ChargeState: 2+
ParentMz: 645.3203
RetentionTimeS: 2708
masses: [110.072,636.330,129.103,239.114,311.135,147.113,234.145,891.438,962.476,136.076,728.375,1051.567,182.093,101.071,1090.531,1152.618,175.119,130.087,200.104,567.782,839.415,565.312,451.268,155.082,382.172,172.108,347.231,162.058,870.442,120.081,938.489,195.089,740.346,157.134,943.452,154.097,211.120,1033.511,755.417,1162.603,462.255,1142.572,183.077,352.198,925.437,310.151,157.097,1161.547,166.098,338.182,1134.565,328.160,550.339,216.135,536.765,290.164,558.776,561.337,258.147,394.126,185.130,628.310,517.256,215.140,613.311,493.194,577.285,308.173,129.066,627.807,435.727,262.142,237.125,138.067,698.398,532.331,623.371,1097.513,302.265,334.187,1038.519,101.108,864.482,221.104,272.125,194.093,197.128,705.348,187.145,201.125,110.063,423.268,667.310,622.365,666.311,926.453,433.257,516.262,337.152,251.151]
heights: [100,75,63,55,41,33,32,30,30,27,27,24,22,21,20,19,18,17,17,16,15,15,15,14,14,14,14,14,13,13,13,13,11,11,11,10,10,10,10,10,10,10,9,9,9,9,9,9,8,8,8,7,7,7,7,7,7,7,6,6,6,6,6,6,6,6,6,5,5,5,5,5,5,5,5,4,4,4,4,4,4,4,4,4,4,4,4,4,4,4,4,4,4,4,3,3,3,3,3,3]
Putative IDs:
1. QAQAYYNIYR (prob. 99%)
Modified residues: none | Elemental formula: C59H84N16O17 | Calculated mass: 1288.6200 Da | Error: +4.7 ppm | Share of listed intensity explained: 28% | Cleavages seen: 8 of 9 | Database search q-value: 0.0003 | Taxon: Ectocarpus siliculosus | Residues the ladder does not order: Q1-A2
Ion assignments:
* 175.119 = y1
* 338.182 = y2
* 451.268 = y3
* 565.312 = y4
* 728.375 = y5
* 891.438 = y6
* 962.476 = y7
* 1090.531 = y8
* 200.104 = b2
* 328.160 = b3
* 433.257 = y3-H2O
* 182.093 = b2-H2O
* 183.077 = b2-NH3
* 310.151 = b3-H2O
* 311.135 = b3-NH3
* 382.172 = b4-NH3
* 1097.513 = b9-H2O
* 101.071 = a1
* 172.108 = a2
* 136.076 = Y immonium
Likely interfering peptide: HTLVVYDDLSK/2 at m/z 645.34, with y1 147.113, y2 234.145, b2 239.114, y3 347.231, b3 352.198, y4 462.255, b5 550.339, y5 577.285, y6 740.346, y7 839.415, y8 938.489, b8 943.452, y9 1051.567, y10 1152.618

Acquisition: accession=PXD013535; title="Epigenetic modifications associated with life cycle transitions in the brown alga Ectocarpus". Sample source (organism): Ectocarpus siliculosus. The peptides come from proteins digested with trypsin. Which instrument and fragmentation? Q Exactive HF-X and HCD.